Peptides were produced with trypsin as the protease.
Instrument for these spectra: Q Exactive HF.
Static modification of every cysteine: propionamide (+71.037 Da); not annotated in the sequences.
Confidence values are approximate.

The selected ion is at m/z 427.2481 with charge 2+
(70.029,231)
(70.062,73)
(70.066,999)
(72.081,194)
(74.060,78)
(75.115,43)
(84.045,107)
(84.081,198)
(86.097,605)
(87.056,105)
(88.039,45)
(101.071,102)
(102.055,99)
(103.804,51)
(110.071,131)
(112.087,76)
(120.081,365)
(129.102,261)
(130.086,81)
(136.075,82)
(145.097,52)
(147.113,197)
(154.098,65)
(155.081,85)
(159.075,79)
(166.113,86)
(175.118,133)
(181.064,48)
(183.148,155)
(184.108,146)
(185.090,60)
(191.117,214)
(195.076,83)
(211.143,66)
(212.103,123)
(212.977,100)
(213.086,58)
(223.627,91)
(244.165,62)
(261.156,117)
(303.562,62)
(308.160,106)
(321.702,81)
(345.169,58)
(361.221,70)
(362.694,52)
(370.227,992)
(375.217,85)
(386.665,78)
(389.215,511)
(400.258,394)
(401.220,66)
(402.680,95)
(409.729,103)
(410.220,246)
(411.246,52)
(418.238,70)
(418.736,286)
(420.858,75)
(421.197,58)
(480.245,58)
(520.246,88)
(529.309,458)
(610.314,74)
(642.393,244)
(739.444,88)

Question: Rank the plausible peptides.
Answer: NPLERPK
Certainty: 0.98

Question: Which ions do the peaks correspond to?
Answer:
147.113,y1
244.165,y2
529.309,y4
642.393,y5
321.702,y5++
739.444,y6
370.227,y6++
212.103,b2
129.102,y1-H2O
130.086,y1-NH3
361.221,y6-H2O++
195.076,b2-NH3
308.160,b3-NH3
87.056,a1
184.108,a2
418.238,prec-H2O++
418.736,prec-NH3++
183.148,internal PL-CO
211.143,internal PL
70.066,immonium P
84.045,immonium E-H2O
84.081,immonium K-NH3
86.097,immonium L/I
102.055,immonium E
112.087,immonium R-NH3

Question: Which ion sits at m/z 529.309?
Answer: m/z 529.309: y4, the last 4 residues (ERPK), charge 1+.

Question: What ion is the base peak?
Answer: Peak m/z 70.066 -> immonium P: the immonium ion of proline.

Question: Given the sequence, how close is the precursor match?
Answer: m/z calculated: 427.2482. Resulting error: -0.1 ppm.

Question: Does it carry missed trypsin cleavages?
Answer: No.